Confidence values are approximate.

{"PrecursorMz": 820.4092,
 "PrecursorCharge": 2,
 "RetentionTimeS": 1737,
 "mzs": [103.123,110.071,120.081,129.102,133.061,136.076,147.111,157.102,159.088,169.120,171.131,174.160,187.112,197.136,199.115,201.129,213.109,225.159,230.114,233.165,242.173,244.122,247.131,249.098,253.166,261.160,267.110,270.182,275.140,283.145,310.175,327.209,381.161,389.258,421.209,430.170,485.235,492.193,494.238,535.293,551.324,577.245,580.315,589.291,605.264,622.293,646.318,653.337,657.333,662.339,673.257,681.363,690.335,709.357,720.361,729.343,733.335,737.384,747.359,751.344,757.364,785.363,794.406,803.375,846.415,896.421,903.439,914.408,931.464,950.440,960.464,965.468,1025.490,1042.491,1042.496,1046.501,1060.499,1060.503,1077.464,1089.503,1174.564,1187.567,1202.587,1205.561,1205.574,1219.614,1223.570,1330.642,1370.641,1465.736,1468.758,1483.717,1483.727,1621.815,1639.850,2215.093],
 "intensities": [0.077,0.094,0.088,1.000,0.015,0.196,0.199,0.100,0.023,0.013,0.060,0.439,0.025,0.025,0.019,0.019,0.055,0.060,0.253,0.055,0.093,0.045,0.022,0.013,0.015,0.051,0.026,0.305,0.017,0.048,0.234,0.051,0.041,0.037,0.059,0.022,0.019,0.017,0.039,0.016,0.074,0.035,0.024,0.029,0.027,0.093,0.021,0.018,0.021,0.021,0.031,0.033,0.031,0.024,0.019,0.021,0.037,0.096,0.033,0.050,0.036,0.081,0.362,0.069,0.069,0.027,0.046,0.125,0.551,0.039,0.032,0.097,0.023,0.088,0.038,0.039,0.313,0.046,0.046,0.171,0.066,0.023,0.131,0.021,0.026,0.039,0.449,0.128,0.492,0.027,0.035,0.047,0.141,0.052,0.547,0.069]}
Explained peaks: 147.111 is y1 +K; 310.175 is y2 +Y; 551.324 is y4 +LQ; 737.384 is y6 +GE; 794.406 is y7 +G; 931.464 is y8 +H; 1060.503 is y9 +E; 1223.570 is y10 +Y; 1370.641 is y11 +F; 1483.717 is y12 +I; 270.182 is b3 +GVI; 580.315 is b5 +FY; 709.357 is b6 +E; 846.415 is b7 +H; 903.439 is b8 +G; 960.464 is b9 +G; 1089.503 is b10 +E; 1202.587 is b11 +L; 1330.642 is b12 +Q; 747.359 is b13^2 +Y; 421.209 is y3-NH3; 720.361 is y6-NH3; 1042.496 is y9-H2O; 1205.561 is y10-H2O; 129.102 is a2; 681.363 is a6; 233.165 is internal IF-CO; 249.098 is internal EH-H2O; 261.160 is internal IF; 267.110 is internal EH; 430.170 is internal YEH; 577.245 is internal FYEH; 110.071 is Imm-H; 120.081 is Imm-F; 136.076 is Imm-Y
Candidate: GVIFYEHGGELQYK
Conf.: secure
Modifications: none | Molecular formula: C77H110N18O22 | Theoretical neutral mass: 1638.8042 Da | Error: -0.2 ppm | Matched intensity: 57% | Precursor neutral mass: 1638.804 Da

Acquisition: The proteins had been digested by trypsin.